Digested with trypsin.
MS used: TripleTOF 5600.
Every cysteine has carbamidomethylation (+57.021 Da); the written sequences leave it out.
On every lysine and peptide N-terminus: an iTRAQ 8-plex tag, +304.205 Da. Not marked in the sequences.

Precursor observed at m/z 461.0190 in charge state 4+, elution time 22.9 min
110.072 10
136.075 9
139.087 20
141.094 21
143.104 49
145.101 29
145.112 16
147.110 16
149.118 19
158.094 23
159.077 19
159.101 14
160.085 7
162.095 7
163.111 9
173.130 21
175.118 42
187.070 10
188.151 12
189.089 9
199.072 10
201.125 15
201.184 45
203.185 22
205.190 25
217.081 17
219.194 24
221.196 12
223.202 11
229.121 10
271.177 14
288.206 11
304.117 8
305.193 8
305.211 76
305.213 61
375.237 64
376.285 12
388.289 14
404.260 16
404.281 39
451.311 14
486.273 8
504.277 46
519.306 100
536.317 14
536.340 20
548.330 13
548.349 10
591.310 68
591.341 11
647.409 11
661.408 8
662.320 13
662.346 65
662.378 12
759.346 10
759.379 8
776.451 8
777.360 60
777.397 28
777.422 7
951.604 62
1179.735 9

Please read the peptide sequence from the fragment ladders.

The precursor ion at m/z 461.0190 carries charge 4+, so its neutral mass is 1840.047 Da.

y fragments, read from the C-terminus, starting with one water and one proton (19.018):
y1 175.118: +156.100 = R
y2 288.206: +113.088 = L/I
y3 375.237: +87.031 = S
y4 504.277: +129.040 = E
y5 591.310: +87.033 = S
y6 662.346: +71.036 = A
y7 777.360: +115.014 = D
Delta mass, final y ion to intact peptide (MH+): 1063.69 = an open gap

b ions in order from the N-terminus, measured from a proton (1.007):
b1 404.281: +403.274 = V with the terminal +304.21
b2 519.306: +115.025 = D
b3 951.604: +432.298 = K(+304.21)
b5 1179.735: +228.131 = a mass that would fit D + L/I, or E + V

b 951.604 plus y 777.360 differs from the neutral mass plus two protons by 113.10 = L/I

For the matched peptide, VDKLDASESLR, the calculated mass is 1840.052 Da. These steps cannot tell L from I.

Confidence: 99%
Peak labels: 158.094 y(1)-NH3; 159.077 AS internal; 173.130 SL-CO internal; 175.118 y(1); 187.070 DA internal; 189.089 SE-CO internal; 199.072 SE-H2O internal; 201.125 SL internal; 217.081 SE internal; 271.177 y(2)-NH3; 288.206 y(2); 305.213 whole tag; 375.237 y(3); 376.285 a(1); 404.281 b(1); 486.273 y(4)-H2O; 504.277 y(4); 519.306 b(2); 548.330 DK internal; 591.310 y(5); 662.346 y(6); 777.360 y(7); 777.422 b(9)^2+; 951.604 b(3); 1179.735 b(5)